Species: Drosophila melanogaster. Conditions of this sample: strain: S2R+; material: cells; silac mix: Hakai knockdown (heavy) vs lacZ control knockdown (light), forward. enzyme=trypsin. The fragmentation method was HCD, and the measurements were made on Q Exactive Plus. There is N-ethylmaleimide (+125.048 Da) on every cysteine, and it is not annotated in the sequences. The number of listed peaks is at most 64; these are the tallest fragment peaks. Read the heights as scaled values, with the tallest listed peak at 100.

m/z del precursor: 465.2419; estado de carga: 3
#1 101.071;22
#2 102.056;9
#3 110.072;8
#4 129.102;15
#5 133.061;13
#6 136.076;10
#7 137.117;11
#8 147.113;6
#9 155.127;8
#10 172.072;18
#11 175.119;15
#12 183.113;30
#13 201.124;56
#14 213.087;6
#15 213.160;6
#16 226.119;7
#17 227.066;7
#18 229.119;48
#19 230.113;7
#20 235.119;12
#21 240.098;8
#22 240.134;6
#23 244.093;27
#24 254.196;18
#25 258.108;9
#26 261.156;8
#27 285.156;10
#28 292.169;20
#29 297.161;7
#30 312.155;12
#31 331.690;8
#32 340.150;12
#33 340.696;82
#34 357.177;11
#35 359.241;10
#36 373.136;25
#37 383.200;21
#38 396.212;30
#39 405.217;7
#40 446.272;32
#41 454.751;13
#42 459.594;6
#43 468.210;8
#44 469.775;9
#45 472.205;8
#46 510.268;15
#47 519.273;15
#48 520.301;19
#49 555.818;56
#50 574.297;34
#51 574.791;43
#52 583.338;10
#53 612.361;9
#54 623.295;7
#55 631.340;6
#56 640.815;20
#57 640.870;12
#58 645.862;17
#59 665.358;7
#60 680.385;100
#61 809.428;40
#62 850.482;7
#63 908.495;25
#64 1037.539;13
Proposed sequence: LDQEVEPHSALR
Reliability: firm
Theoretical neutral mass: 1392.6997 Da
Mass error: +3.0 ppm
Explained intensity: 67%
Bond coverage: 10 of 11
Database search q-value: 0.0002
Observed mass: 1392.704 Da
Peak assignments: y1 175.119, y3 359.241, y4 446.272, y5²⁺ 292.169, y6 680.385, y6²⁺ 340.696, y7 809.428, y7²⁺ 405.217, y8 908.495, y8²⁺ 454.751, y9 1037.539, y9²⁺ 519.273, y11²⁺ 640.815, b2 229.119, b3 357.177, y6-H2O²⁺ 331.690, y7-H2O²⁺ 396.212, y9-H2O²⁺ 510.268, y10-H2O²⁺ 574.297, y10-NH3²⁺ 574.791, b3-NH3 340.150, b4-H2O 468.210, a2 201.124, internal QE-CO 230.113, internal PH 235.119, internal QE-H2O 240.098, internal DQ 244.093, internal QE 258.108, internal DQE 373.136, internal DQEV 472.205, immonium Q 101.071, immonium E 102.056, immonium H 110.072